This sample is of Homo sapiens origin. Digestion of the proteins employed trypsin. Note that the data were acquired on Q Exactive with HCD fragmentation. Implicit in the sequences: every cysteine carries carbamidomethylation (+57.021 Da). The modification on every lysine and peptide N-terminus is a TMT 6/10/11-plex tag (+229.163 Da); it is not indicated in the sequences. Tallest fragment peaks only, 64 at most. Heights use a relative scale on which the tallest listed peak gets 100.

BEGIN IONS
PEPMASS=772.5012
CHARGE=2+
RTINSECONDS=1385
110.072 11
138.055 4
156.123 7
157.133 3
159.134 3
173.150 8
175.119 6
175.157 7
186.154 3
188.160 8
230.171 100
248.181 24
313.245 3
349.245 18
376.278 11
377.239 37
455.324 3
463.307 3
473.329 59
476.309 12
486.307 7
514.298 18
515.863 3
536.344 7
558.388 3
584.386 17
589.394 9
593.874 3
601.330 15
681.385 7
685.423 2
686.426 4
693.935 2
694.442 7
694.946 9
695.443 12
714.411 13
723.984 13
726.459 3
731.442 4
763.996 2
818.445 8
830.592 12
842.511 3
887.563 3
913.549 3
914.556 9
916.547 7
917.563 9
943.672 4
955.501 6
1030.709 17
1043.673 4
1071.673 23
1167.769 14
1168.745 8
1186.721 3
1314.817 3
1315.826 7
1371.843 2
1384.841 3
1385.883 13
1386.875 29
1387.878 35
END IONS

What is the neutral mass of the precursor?
1542.988 Da, obtained as 2 × (m/z − 1.00728).

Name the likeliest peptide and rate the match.
FHSLKPK [high, 99%]

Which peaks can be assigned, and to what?
110.07: imm(H), 230.17: intact tag, 349.25: a1, 376.28: y1, 377.24: b1, 473.33: y2, 486.31: a2, 514.30: b2, 515.86: y5^2+, 536.34: b5^2+, 584.39: y6^2+, 601.33: b3, 695.44: internal HSLK, 714.41: b4, 764.00: precursor-NH3^2+, 830.59: y3, 943.67: y4, 1030.71: y5, 1043.67: a5, 1071.67: b5, 1167.77: y6, 1168.75: b6

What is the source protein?
EH domain-containing protein 2 (EHD2, Q9NZN4), residues 371 to 377 (not unique: other genes encoding it, 1).

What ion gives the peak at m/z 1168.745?
You are looking at b6 at m/z 1168.745, which corresponds to the first 6 residues (FHSLKP), charge 1+.

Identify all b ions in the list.
b1, b2, b3, b4, b5 and b6.

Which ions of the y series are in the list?
y1, y2, y3, y4, y5 and y6.